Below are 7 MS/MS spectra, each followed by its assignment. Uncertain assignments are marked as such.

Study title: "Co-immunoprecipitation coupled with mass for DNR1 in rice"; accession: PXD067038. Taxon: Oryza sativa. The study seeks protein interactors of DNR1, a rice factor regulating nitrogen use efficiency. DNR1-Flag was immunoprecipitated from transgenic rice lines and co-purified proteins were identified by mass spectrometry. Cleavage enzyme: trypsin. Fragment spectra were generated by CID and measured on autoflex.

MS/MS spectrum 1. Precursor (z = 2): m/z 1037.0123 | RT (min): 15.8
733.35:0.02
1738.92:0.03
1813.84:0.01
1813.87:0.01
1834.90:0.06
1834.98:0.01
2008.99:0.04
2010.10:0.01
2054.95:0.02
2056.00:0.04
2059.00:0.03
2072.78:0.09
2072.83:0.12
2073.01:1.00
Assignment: THPNFNGNTLDNDIM[Oxidation]LIK (60%)
Peak annotations:
1813.84 → b16
1834.90 → y16
2073.01 → prec

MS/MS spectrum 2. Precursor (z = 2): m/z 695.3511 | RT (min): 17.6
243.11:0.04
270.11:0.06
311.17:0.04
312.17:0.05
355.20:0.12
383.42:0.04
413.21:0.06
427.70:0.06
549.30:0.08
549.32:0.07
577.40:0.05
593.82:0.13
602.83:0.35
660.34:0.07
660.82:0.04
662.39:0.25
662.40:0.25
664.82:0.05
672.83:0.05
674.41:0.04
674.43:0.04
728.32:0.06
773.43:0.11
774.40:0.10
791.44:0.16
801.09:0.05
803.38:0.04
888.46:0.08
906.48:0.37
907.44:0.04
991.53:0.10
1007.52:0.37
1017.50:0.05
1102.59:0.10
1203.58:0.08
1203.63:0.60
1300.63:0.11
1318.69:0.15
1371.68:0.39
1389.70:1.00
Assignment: no peptide assigned

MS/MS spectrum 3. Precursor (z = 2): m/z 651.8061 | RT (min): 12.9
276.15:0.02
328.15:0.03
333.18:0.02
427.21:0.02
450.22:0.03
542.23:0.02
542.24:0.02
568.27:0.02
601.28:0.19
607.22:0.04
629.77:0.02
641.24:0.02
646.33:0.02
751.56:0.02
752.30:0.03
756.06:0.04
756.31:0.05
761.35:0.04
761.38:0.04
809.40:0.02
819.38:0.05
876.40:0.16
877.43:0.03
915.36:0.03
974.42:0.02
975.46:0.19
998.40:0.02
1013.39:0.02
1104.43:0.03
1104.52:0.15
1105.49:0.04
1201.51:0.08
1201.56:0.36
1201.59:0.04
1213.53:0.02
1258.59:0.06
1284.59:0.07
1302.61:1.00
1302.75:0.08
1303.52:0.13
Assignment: TPEVDDEALE[Carbamidomethyl]K (45%); else TPEVDDE[Carbamidomethyl]ALEK (20%); else TPEVDDEALEK[Carbamidomethyl] (5%)
Peak annotations (first sequence):
328.15 → b3
333.18 → y2
427.21 → b4
542.24 → b5
601.28 → y10^2+
646.33 → y5
761.38 → y6
876.40 → y7
975.46 → y8
1104.52 → y9
1201.56 → y10
1302.61 → prec

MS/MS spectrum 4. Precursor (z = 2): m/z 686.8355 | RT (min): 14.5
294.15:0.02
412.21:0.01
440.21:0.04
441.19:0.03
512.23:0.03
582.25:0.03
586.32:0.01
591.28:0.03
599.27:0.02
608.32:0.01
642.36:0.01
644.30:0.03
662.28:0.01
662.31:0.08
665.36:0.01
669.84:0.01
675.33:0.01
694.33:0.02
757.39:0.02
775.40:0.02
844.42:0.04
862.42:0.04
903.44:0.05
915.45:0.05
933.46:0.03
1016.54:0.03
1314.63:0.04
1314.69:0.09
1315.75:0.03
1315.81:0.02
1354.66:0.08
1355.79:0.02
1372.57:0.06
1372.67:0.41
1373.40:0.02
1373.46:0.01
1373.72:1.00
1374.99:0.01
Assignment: QSLEAS[Dehydrated]LAETEGR (15%); else QS[Dehydrated]LEASLAETEGR (15%)
Peak annotations (first sequence):
440.21 → b4-H2O
512.23 → b5-NH3
591.28 → y5
644.30 → y6-H2O
662.31 → y6
757.39 → y7-H2O
775.40 → y7
844.42 → y8
1372.67 → prec

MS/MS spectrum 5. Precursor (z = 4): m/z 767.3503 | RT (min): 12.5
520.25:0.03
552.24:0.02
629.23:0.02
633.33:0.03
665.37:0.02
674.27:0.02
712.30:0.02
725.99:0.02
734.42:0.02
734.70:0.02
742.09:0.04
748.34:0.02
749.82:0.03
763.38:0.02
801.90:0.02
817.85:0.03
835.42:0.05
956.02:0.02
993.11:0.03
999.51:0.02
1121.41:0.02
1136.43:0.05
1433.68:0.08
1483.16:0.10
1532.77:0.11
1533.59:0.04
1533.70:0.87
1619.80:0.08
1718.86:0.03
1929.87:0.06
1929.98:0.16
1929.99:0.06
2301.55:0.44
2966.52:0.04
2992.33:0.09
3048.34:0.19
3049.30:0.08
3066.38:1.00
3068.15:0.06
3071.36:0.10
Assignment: EESRMSGEC[Carbamidomethyl]APNVSVSVSTSHTTISGGGSR (90%)
Peak annotations:
520.25 → y6
633.33 → y7
801.90 → y17-NH3^2+
835.42 → y9
1433.68 → y15
1532.77 → y16
1533.70 → prec^2+
1619.80 → y17
1718.86 → y18
1929.98 → y20
3066.38 → prec

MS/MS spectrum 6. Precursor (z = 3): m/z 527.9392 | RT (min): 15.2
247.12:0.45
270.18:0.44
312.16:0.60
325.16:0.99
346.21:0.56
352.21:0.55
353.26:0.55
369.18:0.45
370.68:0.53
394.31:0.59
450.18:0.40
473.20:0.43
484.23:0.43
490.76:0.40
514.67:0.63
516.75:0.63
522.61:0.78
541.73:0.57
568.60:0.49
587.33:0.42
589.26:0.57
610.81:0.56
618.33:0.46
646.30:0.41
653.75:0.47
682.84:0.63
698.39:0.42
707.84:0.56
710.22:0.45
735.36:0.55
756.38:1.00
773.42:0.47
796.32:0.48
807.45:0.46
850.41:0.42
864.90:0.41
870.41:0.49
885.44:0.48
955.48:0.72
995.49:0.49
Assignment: NKLNDLE[Dehydrated]DALQQAK (35%)
Peak annotations:
346.21 → y3
490.76 → y9-NH3^2+
698.39 → b6
773.42 → y7
995.49 → b9

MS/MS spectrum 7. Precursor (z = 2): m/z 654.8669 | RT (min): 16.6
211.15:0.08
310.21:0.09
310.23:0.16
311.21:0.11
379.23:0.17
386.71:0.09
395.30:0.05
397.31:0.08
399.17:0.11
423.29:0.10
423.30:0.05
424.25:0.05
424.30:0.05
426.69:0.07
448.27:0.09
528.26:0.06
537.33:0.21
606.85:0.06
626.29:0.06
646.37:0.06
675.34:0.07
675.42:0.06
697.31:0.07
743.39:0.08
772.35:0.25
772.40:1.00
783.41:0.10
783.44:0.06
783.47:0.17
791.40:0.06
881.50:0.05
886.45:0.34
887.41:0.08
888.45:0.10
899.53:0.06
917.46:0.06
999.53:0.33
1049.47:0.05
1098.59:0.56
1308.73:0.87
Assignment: PIVLNPWDQVK (99%)
Peak annotations:
211.15 → b2
310.21 → b3
386.71 → y6^2+
395.30 → a4
399.17 → int PWD
423.29 → b4
424.25 → int VLNP
537.33 → b5
626.29 → int PWDQV
675.34 → y5
772.40 → y6
886.45 → y7
999.53 → y8
1098.59 → y9
1308.73 → prec